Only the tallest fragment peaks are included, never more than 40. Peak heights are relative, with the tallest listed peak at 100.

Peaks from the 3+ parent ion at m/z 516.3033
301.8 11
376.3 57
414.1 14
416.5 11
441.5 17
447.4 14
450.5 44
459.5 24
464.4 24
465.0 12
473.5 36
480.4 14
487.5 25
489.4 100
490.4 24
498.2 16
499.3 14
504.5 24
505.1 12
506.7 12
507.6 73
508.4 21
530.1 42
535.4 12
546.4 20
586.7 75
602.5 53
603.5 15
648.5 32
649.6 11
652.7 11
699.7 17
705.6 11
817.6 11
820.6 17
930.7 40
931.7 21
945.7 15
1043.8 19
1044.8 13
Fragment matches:
| m/z | ion |
|---|---|
| 376.3 | y3 |
| 489.4 | y4 |
| 602.5 | y5 |
| 301.8 | y5^2+ |
| 450.5 | y8^2+ |
| 535.4 | b5 |
| 648.5 | b6 |
| 945.7 | b9 |
| 473.5 | b9^2+ |
| 530.1 | b10^2+ |
| 586.7 | b11^2+ |
| 441.5 | y8-18^2+ |
| 464.4 | b9-18^2+ |
| 490.4 | y4 isotope |
| 603.5 | y5 isotope |
| 649.6 | b6 isotope |
Sequence: KPPPDLPSLLLNSR, probability 0.90
PTMs: none
Formula: C70H119N19O20
Theoretical neutral mass: 1545.8879 Da
Cleavages seen: 5 of 13

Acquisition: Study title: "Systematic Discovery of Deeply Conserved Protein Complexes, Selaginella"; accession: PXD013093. The sample was obtained from Selaginella moellendorffii. Proteins were cut into peptides with trypsin. The instrument used was Orbitrap Fusion Lumos. Fragment tolerance: 0.5 m/z.